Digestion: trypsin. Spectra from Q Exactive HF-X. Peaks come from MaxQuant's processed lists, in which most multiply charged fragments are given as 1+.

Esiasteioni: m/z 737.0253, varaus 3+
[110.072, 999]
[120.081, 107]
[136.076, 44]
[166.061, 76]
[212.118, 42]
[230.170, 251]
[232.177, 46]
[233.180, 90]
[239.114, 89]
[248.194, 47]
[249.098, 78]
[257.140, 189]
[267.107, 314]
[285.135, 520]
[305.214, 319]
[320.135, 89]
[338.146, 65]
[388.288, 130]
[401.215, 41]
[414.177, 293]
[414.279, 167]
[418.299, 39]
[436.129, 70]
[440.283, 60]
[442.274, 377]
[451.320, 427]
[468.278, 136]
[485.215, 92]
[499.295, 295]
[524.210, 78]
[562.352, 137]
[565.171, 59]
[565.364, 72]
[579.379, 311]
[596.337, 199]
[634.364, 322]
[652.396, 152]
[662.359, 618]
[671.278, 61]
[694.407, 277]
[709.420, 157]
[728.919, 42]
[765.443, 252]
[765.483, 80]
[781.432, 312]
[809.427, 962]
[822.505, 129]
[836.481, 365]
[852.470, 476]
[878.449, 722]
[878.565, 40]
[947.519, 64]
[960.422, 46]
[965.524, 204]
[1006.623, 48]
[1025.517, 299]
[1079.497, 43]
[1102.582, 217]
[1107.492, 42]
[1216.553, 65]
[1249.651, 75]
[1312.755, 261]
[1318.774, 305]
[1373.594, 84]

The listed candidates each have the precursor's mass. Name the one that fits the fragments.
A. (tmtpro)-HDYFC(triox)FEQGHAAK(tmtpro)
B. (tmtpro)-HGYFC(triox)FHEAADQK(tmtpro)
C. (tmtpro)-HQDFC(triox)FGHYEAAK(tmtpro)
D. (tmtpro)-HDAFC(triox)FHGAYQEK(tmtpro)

Answer: B

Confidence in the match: strong, 90%
Annotation: 110.072 (Imm-H); 120.081 (Imm-F); 136.076 (Imm-Y); 239.114 (internal HE-CO); 249.098 (internal HE-H2O); 257.140 (internal FH-CO); 267.107 (internal HE); 285.135 (internal FH); 305.214 (tag ion); 320.135 (internal HEA-H2O); 338.146 (internal HEA); 414.177 (internal FHE); 414.279 (a1); 436.129 (internal C(triox)FH); 442.274 (b1); 451.320 (y1); 485.215 (internal FHEA); 499.295 (b2); 562.352 (y2-NH3); 565.171 (internal C(triox)FHE); 579.379 (y2); 634.364 (a3); 662.359 (b3); 694.407 (y3); 765.443 (y4); 781.432 (a4); 809.427 (b4); 836.481 (y5); 947.519 (y6-H2O); 960.422 (b5); 965.524 (y6); 1079.497 (a6); 1102.582 (y7); 1107.492 (b6); 1249.651 (y8); 1373.594 (b8)